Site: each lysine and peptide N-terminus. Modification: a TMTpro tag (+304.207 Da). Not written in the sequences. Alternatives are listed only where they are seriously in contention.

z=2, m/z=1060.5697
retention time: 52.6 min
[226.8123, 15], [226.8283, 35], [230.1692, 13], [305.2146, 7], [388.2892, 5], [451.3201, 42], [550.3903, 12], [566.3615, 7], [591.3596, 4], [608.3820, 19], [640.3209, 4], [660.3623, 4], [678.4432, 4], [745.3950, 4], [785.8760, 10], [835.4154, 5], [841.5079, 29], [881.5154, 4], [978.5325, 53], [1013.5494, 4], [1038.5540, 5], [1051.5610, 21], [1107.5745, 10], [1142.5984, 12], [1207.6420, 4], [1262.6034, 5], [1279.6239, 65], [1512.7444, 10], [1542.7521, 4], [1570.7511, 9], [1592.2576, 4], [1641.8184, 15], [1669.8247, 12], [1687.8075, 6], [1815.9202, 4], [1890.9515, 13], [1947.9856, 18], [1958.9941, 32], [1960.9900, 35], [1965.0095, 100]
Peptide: FRPGTDEGDYQVK 0.99
Monoisotopic mass: 2119.1195 Da | Precursor mass error: +2.5 ppm | Share of listed intensity explained: 54% | Bonds covered: 7 of 12 | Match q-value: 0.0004 | Observed mass: 2119.125 Da
Labelled peaks: 451.32 is y1, 550.39 is y2, 678.44 is y3, 841.51 is y4, 1013.55 is y6, 1142.60 is y7, 1512.74 is y11, 608.38 is b2, 978.53 is b6, 1107.57 is b7, 1279.62 is b9, 640.32 is b9++, 1570.75 is b11, 785.88 is b11++, 1669.82 is b12, 835.42 is b12++, 591.36 is b2-NH3, 1262.60 is b9-NH3, 1542.75 is a11, 1641.82 is a12, 1051.56 is prec-H2O++, 305.21 is whole tag

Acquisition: Proteolytic enzyme: trypsin. The measurements were made on Orbitrap Fusion Lumos.